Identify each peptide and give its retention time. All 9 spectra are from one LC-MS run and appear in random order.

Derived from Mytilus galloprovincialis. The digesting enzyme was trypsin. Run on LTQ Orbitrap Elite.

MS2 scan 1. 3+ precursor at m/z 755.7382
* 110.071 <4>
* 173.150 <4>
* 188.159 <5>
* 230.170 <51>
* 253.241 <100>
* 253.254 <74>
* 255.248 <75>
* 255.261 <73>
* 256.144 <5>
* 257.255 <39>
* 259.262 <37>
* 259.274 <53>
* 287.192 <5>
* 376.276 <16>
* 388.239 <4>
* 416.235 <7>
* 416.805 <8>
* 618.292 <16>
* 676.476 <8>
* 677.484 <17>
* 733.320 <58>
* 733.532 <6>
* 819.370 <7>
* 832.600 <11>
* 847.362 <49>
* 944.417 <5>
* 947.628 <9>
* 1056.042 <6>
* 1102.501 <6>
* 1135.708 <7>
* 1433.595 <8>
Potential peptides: {"[TMT6plex]-GESDDNPWSTN[Deamidated]VK[TMT6plex]K[TMT6plex]": 0.99}
Assignments:
ion	m/z
b5	733.320
cleaved tag	230.170
b6	847.362
y1	376.276
b4	618.292
y3	832.600
y4	947.628
y3^2	416.805
b11	1433.595
b2	416.235
a6	819.370
y6	1135.708
y2	733.532
b1	287.192
b7	944.417
a2	388.239
Recorded at 99.0 min

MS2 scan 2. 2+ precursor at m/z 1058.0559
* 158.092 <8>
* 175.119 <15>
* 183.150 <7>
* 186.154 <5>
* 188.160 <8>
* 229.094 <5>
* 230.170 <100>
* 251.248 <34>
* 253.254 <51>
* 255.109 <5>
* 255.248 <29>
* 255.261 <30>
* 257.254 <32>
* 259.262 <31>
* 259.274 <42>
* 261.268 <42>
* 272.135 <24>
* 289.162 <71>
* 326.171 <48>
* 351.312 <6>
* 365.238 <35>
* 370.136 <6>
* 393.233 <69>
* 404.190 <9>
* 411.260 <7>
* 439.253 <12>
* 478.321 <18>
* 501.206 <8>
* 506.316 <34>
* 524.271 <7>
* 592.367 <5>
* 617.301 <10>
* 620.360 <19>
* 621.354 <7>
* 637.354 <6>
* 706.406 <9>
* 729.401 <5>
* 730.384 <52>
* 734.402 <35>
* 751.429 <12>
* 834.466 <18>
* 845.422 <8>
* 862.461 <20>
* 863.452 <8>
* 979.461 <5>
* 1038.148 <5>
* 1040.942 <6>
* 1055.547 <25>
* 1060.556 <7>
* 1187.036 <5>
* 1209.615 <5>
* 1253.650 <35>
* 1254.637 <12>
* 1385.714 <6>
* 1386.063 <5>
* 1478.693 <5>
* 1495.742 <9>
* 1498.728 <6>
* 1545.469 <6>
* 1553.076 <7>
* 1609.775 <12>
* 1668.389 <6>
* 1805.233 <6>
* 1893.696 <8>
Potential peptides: {"[TMT6plex]-YINNQPTPIDIVNN[Deamidated]NR": 0.99}
Assignments:
ion	m/z
cleaved tag	230.170
y2	289.162
b1	393.233
y6	730.384
int PID	326.171
a1	365.238
b4	734.402
y11	1253.650
b2	506.316
y9	1055.547
y2-NH3	272.135
b5	862.461
b3	620.360
a5	834.466
a2	478.321
y1	175.119
int PIDI	439.253
y5	617.301
a4	706.406
y13	1495.742
y3	404.190
y1-NH3	158.092
y4-NH3	501.206
b7	1060.556
int PTPID	524.271
int PTPIDI	637.354
b10	1385.714
int NN	229.094
a3	592.367
Recorded at 125.8 min

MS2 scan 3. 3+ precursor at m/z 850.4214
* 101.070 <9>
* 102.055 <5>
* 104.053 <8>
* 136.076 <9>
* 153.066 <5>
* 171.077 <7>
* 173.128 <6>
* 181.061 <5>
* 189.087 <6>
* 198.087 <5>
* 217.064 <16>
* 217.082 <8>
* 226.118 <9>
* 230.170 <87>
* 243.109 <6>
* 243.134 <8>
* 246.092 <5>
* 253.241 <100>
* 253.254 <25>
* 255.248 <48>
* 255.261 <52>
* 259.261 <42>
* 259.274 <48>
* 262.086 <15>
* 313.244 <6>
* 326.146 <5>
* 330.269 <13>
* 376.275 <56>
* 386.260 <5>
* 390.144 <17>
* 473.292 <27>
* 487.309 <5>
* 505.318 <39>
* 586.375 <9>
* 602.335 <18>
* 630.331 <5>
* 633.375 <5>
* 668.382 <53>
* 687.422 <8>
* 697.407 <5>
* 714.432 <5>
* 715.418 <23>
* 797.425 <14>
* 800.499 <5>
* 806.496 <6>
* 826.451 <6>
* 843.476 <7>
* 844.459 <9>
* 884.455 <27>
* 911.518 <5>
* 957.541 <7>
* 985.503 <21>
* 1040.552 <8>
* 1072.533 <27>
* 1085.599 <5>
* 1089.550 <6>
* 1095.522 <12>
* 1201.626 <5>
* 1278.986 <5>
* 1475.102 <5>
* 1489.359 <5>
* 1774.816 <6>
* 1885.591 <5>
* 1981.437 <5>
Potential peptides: {"M[Oxidation]NQIK[TMT6plex]DEIEMSTSEYEK[TMT6plex]": 0.99}
Assignments:
ion	m/z
cleaved tag	230.170
y1	376.275
y3	668.382
y2	505.318
y7	1072.533
y5	884.455
int IK[TMT6plex]DE	715.418
y6	985.503
int K[TMT6plex]DE	602.335
b3	390.144
b2	262.086
y4	797.425
int IK[TMT6plex]D	586.375
imm Q	101.070
imm Y	136.076
imm M	104.053
b7-CH4SO	1040.552
b3-CH4SO	326.146
int QIK[TMT6plex]D	714.432
b2-CH4SO	198.087
y2-H2O	487.309
imm E	102.055
b6-CH4SO	911.518
Recorded at 115.7 min

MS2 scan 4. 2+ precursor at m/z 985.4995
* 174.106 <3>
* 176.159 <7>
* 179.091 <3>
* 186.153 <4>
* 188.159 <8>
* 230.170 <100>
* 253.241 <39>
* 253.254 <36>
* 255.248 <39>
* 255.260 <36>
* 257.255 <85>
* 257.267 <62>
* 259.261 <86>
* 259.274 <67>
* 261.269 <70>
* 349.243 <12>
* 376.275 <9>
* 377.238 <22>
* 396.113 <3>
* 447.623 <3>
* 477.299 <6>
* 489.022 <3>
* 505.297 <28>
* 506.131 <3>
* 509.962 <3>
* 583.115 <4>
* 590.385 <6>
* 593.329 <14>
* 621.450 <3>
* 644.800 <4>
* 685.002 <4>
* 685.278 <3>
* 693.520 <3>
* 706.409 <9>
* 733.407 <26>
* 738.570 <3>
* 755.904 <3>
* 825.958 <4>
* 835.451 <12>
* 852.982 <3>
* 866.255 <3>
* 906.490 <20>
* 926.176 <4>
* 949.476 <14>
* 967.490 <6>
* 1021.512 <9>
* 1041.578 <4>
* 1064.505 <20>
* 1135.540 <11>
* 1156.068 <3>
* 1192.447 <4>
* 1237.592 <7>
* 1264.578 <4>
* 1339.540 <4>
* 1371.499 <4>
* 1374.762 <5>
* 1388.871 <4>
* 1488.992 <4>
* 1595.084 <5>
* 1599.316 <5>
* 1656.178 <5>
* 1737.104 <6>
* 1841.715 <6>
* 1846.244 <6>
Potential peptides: {"[TMT6plex]-FQLDTDN[Deamidated]AELGC[Carbamidomethyl]K[TMT6plex]": 0.99}
Assignments:
ion	m/z
cleaved tag	230.170
b2	505.297
b4	733.407
b1	377.238
y6	906.490
b7	1064.505
b6	949.476
y3	593.329
y5	835.451
a1	349.243
b8	1135.540
y1	376.275
y4	706.409
y7	1021.512
y9	1237.592
a2	477.299
a3	590.385
b9	1264.578
Recorded at 131.1 min

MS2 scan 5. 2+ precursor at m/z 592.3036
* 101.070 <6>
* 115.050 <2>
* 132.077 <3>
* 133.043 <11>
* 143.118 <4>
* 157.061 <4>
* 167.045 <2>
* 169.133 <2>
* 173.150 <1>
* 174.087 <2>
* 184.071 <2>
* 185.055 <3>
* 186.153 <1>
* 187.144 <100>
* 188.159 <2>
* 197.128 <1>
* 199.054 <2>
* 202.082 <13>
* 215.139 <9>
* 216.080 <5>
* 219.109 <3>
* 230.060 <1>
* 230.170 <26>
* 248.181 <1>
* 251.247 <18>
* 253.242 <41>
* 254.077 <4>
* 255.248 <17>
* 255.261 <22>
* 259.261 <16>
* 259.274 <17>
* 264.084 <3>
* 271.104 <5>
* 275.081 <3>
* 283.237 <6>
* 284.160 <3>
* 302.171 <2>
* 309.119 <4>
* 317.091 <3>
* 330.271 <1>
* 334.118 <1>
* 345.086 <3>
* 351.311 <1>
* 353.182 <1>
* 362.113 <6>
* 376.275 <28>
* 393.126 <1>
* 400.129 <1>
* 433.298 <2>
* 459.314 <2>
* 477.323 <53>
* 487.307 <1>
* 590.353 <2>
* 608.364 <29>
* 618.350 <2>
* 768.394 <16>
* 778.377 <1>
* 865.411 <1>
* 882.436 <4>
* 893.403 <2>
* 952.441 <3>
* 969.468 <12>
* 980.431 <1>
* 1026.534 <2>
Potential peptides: {"TISNC[Carbamidomethyl]MTK[TMT6plex]": 0.99}
Assignments:
ion	m/z
a2	187.144
y2	477.323
y3	608.364
y1	376.275
cleaved tag	230.170
y4	768.394
int SN	202.082
y6	969.468
imm C(cam)	133.043
b2	215.139
int SNC[Carbamidomethyl]	362.113
y5	882.436
b3-H2O	284.160
y6-NH3	952.441
int NC[Carbamidomethyl]	275.081
y2-H2O	459.314
y3-H2O	590.353
b3	302.171
int SN-CO	174.087
int SN-H2O	184.071
y5-NH3	865.411
int C[Carbamidomethyl]MT	393.126
b2-H2O	197.128
Recorded at 61.0 min

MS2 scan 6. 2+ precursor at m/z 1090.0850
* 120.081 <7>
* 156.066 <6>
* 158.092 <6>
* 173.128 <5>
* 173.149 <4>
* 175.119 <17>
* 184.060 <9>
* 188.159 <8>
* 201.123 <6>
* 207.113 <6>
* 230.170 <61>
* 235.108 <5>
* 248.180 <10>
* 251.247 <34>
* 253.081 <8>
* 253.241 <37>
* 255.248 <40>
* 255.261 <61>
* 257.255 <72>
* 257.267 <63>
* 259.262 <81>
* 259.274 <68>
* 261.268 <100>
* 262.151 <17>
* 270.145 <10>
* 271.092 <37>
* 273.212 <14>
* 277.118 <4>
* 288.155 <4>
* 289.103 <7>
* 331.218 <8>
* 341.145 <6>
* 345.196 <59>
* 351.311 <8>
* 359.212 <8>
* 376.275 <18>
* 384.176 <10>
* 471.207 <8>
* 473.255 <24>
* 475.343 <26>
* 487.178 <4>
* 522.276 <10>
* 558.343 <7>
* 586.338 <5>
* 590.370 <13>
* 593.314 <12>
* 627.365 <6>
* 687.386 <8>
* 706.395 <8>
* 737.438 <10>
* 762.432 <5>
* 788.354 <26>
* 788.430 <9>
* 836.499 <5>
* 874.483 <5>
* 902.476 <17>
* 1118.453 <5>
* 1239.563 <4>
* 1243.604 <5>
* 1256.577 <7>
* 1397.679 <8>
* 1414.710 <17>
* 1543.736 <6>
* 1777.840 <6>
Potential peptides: {"[TMT6plex]-N[Deamidated]QLTTNPENTVFDVK[TMT6plex]": 0.99}
Assignments:
ion	m/z
cleaved tag	230.170
b1	345.196
y2	475.343
b2	473.255
y1	376.275
b6	902.476
y3	590.370
y4	737.438
b5	788.430
b4	687.386
a3	558.343
imm F	120.081
b3	586.338
y5	836.499
a6	874.483
Recorded at 135.2 min

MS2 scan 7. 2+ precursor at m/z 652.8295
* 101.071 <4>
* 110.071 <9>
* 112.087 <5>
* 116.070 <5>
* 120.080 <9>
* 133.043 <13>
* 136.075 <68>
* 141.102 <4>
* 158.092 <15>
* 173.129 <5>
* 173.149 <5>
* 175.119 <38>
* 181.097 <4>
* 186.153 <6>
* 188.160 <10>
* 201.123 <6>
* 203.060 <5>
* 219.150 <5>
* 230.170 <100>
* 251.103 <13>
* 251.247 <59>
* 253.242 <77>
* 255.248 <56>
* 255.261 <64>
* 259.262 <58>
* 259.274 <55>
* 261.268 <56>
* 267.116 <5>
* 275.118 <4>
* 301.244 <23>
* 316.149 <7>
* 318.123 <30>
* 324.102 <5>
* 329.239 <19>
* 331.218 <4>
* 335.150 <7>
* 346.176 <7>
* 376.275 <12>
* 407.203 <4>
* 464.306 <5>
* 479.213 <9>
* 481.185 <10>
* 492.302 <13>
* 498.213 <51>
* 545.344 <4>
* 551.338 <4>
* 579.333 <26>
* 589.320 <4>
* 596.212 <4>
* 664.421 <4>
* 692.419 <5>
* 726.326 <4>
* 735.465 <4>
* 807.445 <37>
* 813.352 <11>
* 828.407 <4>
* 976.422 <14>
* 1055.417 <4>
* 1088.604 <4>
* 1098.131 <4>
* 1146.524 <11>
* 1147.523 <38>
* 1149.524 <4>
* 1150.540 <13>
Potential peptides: {"[TMT6plex]-VYSLDYC[Carbamidomethyl]R": 0.99}
Assignments:
ion	m/z
cleaved tag	230.170
imm Y	136.075
y3	498.213
y1	175.119
b5	807.445
y2-NH3	318.123
b3	579.333
a1	301.244
b1	329.239
y1-NH3	158.092
y7	976.422
imm C(cam)	133.043
b2	492.302
y6	813.352
y3-NH3	481.185
int YSLD	479.213
int SLD	316.149
y2	335.150
imm R-NH3	112.087
b4	692.419
a2	464.306
y5	726.326
a4	664.421
a3	551.338
y4-NH3	596.212
Recorded at 101.4 min

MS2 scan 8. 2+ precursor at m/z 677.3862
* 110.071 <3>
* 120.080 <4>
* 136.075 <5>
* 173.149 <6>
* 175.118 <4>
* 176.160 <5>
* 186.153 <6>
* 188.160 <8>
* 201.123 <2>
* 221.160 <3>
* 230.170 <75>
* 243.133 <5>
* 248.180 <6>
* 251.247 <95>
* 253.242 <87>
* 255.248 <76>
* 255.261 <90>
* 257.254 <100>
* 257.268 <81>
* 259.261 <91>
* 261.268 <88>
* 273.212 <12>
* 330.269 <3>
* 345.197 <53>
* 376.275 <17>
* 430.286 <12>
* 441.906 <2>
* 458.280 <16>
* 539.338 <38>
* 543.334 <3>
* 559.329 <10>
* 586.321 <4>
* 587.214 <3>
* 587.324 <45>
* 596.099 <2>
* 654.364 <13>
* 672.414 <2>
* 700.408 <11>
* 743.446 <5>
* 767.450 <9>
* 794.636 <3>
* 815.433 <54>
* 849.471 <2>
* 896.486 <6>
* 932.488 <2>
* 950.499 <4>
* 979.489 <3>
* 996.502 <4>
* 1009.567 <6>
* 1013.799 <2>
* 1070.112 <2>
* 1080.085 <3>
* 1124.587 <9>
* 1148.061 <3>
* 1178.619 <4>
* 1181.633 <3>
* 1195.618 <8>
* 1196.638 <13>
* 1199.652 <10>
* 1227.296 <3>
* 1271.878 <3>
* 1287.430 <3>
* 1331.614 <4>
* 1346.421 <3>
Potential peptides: {"[TMT6plex]-DLQ[Deamidated]LDYK[TMT6plex]": 0.99}
Assignments:
ion	m/z
cleaved tag	230.170
b5	815.433
b1	345.197
b3	587.324
y2	539.338
y1	376.275
b2	458.280
y3	654.364
a2	430.286
b4	700.408
a3	559.329
y4	767.450
y5	896.486
y6	1009.567
imm Y	136.075
a4	672.414
Recorded at 115.8 min

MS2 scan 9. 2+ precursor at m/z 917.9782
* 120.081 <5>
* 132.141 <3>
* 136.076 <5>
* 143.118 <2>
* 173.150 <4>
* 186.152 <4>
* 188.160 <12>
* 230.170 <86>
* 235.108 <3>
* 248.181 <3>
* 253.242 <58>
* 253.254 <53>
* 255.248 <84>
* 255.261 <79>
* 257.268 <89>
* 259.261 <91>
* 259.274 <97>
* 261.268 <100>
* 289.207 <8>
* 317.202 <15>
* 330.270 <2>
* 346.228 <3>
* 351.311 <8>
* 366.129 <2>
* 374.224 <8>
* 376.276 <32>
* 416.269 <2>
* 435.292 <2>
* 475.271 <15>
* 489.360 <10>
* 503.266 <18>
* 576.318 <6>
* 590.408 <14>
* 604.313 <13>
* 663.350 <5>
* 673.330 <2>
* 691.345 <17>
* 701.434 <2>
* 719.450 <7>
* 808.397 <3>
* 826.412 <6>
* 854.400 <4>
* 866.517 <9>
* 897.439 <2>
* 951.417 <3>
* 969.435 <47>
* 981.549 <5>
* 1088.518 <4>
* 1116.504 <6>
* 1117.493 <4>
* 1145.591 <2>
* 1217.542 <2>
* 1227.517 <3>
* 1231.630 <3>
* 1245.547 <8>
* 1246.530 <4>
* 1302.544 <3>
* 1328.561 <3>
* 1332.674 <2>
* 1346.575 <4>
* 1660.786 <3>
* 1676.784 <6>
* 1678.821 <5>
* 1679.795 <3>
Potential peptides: {"[TMT6plex]-SGETSYDFETLK[TMT6plex]": 0.99}
Assignments:
ion	m/z
cleaved tag	230.170
b7	969.435
y1	376.276
b3	503.266
b5	691.345
b1	317.202
a3	475.271
y3	590.408
b4	604.313
y2	489.360
y5	866.517
b9	1245.547
a1	289.207
b2	374.224
y4	719.450
b8	1116.504
a4	576.318
imm Y	136.076
a5	663.350
imm F	120.081
y6	981.549
a2	346.228
y8	1231.630
b7-H2O	951.417
int SYD	366.129
b5-H2O	673.330
y4-H2O	701.434
Recorded at 118.7 min